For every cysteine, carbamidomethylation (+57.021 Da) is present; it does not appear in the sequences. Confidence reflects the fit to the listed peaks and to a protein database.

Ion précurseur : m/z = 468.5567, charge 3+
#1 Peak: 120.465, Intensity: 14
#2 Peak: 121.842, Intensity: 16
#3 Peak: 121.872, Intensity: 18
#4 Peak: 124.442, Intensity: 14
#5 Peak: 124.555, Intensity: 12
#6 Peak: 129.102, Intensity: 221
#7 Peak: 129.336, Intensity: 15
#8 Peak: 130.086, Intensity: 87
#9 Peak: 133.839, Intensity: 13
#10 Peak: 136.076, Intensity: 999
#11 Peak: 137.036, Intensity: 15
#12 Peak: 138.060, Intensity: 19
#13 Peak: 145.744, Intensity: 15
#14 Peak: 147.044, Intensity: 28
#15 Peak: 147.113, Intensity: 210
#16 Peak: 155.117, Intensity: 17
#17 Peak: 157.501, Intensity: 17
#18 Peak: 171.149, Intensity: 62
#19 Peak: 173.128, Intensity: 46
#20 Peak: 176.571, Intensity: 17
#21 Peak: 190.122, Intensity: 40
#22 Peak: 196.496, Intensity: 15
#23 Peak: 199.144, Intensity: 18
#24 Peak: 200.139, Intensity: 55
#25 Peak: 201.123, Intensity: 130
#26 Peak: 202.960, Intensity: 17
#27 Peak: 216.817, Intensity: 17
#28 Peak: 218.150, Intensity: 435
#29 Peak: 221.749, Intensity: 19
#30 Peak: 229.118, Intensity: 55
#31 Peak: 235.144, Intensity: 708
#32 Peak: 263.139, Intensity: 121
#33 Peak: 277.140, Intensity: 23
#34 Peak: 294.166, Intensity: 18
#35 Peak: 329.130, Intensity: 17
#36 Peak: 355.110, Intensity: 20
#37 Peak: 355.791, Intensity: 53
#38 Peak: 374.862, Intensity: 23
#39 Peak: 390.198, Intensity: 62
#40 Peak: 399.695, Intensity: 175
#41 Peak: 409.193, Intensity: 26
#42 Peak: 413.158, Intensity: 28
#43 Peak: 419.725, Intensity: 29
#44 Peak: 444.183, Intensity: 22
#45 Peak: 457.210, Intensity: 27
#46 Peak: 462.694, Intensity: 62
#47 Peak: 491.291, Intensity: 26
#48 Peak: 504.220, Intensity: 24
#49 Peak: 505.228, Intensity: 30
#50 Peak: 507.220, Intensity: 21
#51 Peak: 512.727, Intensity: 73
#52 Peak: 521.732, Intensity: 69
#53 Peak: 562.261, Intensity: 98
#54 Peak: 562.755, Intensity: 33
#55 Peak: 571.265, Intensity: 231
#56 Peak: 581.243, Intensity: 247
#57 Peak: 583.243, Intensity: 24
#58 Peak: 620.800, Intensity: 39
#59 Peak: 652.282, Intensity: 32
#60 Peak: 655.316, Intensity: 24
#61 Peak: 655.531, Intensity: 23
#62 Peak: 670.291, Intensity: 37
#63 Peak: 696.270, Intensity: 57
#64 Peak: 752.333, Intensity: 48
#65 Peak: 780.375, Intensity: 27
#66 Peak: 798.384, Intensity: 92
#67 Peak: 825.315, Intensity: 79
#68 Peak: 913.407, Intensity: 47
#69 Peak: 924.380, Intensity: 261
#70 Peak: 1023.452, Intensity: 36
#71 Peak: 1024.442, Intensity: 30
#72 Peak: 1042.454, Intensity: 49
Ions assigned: 129.102 is y1-H2O, 130.086 is y1-NH3, 136.076 is Imm-Y, 147.113 is y1, 171.149 is internal VV-CO, 199.144 is internal VV, 200.139 is y2-H2O, 201.123 is y2-NH3, 218.150 is y2, 229.118 is internal VE, 235.144 is a2, 263.139 is b2, 294.166 is internal HR, 390.198 is y4, 399.695 is y7++, 409.193 is internal DHR, 444.183 is internal RN[+0.9840]GD, 457.210 is y8++, 505.228 is y5, 512.727 is y9-H2O++, 521.732 is y9++, 562.261 is y10-H2O++, 562.755 is y10-NH3++, 571.265 is y10++, 620.800 is y11++, 780.375 is y7-H2O, 798.384 is y7, 913.407 is y8, 1024.442 is y9-H2O, 1042.454 is y9
Best hit: YVVEDHRN[+0.9840]GDAK
Probability correct: 0.99
Competing matches: n/a
Modified residues: deamidation on N8; Chemical formula: C59H90N18O22; Theoretical neutral mass: 1402.6477 Da; Error: +0.4 ppm; Intensity explained: 73%; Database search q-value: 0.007

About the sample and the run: The peptides come from proteins digested with trypsin. What were the spectra measured on? Orbitrap Fusion.